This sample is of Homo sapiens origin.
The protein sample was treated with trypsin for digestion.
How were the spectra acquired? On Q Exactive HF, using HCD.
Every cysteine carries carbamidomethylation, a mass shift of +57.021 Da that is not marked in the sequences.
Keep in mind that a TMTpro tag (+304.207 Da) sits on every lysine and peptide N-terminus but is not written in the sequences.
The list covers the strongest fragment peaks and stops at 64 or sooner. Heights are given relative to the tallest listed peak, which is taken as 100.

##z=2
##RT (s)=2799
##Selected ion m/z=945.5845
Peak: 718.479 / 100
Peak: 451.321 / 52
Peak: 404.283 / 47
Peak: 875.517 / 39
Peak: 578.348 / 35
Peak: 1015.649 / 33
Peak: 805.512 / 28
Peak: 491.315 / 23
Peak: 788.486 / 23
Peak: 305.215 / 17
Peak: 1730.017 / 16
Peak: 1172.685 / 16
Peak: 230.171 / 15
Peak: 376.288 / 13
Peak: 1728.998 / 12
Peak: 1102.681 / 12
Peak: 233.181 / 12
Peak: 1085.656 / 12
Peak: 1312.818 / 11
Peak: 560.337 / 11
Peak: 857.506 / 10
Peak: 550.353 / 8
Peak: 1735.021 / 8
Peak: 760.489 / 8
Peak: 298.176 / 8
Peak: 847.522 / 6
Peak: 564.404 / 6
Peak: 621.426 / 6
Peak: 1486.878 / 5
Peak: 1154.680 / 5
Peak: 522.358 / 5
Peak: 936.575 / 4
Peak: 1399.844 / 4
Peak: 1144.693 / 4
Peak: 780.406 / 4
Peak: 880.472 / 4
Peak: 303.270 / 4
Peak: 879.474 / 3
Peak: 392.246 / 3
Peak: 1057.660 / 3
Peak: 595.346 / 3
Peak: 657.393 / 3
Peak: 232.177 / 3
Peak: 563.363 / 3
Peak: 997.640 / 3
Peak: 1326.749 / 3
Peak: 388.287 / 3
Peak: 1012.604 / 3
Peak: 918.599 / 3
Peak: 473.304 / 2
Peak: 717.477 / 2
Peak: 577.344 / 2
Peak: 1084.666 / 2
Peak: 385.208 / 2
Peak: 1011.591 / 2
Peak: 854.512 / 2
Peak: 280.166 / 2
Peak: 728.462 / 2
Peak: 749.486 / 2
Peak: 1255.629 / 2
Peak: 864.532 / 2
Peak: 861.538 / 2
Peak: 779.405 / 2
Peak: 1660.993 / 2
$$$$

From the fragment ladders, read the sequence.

The neutral mass is 1889.154 Da for the 2+ precursor at m/z 945.5845.

The y-ion series, read from the C-terminus, with a start of 19.018 (water plus a proton):
y1 451.321: +432.303 = K(+304.21)
y2 564.404: +113.083 = L/I
y3 621.426: +57.022 = G
y4 718.479: +97.053 = P
y5 805.512: +87.033 = S
y6 918.599: +113.087 = L/I
y7 1015.649: +97.050 = P
y8 1102.681: +87.032 = S
y10 1312.818: +210.137 = a gap (could be L/I + P, in either order)
y11 1399.844: +87.026 = S
y12 1486.878: +87.034 = S
MH+ minus the last y ion: 403.28 = V with the terminal +304.21

b ions, from the N-terminus, starting at a proton (1.007):
b1 404.283: +403.276 = V with the terminal +304.21
b2 491.315: +87.032 = S
b3 578.348: +87.033 = S
b5 788.486: +210.138 = a gap (could be L/I + P, in either order)
b6 875.517: +87.031 = S
b8 1085.656: +210.139 = a gap (could be L/I + P, in either order)
b9 1172.685: +87.029 = S
b11 1326.749: +154.064 = a gap (could be G + P, in either order)
Spacing between the final b ion and MH+ minus water: 545.40 = a gap (could be K(+304.21) + L/I, in either order)

These singly charged ions give only part of the sequence: VSS<210.138>SPLSPGLK. L stands for leucine or isoleucine, which have the same mass.

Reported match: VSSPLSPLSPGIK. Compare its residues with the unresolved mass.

Gap 210.138 -> PL (210.137)
Whole peptide: calculated 1889.148 Da, measured 1889.154.

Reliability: high, 99%
Fragment matches: 280.17 [SPL-H2O internal]; 298.18 [SPL internal]; 305.22 [tag ion]; 376.29 [a1]; 385.21 [SSPL internal]; 404.28 [b1]; 451.32 [y1]; 473.30 [b2-H2O]; 491.32 [b2]; 550.35 [a3]; 560.34 [b3-H2O]; 564.40 [y2]; 578.35 [b3]; 595.35 [PLSPLS internal]; 621.43 [y3]; 657.39 [b4-H2O]; 718.48 [y4]; 760.49 [a5]; 788.49 [b5]; 805.51 [y5]; 847.52 [a6]; 857.51 [b6-H2O]; 875.52 [b6]; 918.60 [y6]; 936.58 [precursor-H2O++]; 997.64 [y7-H2O]; 1015.65 [y7]; 1057.66 [a8]; 1084.67 [y8-H2O]; 1085.66 [b8]; 1102.68 [y8]; 1144.69 [a9]; 1154.68 [b9-H2O]; 1172.69 [b9]; 1312.82 [y10]; 1326.75 [b11]; 1399.84 [y11]; 1486.88 [y12]